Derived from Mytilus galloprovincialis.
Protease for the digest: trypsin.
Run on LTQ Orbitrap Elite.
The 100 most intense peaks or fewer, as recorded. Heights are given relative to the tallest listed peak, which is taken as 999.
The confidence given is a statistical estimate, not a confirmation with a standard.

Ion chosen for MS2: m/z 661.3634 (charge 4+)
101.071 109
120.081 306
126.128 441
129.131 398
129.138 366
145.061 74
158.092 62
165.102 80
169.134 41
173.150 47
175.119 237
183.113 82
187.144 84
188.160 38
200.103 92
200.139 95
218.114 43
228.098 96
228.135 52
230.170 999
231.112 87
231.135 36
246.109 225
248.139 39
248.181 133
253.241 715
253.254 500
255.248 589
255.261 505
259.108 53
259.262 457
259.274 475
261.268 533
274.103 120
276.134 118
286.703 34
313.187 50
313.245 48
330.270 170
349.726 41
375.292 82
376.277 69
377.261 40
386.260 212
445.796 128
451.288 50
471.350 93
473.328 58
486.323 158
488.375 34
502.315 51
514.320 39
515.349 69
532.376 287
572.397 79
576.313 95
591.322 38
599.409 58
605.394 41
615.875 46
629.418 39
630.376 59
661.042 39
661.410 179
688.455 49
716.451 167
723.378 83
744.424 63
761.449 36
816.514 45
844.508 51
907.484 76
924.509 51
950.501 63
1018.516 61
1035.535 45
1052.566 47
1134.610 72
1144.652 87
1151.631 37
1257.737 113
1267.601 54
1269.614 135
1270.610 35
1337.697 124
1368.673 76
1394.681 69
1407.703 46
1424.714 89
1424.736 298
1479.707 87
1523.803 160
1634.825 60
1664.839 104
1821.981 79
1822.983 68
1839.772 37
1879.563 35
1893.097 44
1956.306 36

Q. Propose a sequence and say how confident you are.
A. SGTLK[TMT6plex]QFQVSGEVQYNDK[TMT6plex]R
Conf.: confident

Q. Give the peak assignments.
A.
mz,ion
175.119,y1 +R
532.376,y2 +K[TMT6plex]
761.449,y4 +ND
924.509,y5 +Y
1052.566,y6 +Q
1151.631,y7 +V
1337.697,y9 +GE
1424.736,y10 +S
1523.803,y11 +V
145.061,b2 +SG
246.109,b3 +T
716.451,b5 +LK[TMT6plex]
844.508,b6 +Q
158.092,y1-NH3
515.349,y2-NH3
630.376,y3-NH3
744.424,y4-NH3
907.484,y5-NH3
1035.535,y6-NH3
1134.610,y7-NH3
1407.703,y10-NH3
1634.825,y12-NH3
228.098,b3-H2O
349.726,b5-H2O++
218.114,a3
688.455,a5
816.514,a6
274.103,internal SGE
572.397,internal TLK[TMT6plex]
599.409,internal LK[TMT6plex]Q
629.418,internal GTLK[TMT6plex]
101.071,imm. Q
120.081,imm. F
230.170,intact tag
126.128,reporter
129.131,reporter
129.138,reporter

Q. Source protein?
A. VWFD domain-containing protein (MGAL_10B092382A, A0A8B6HNF8), residues 1216 to 1234.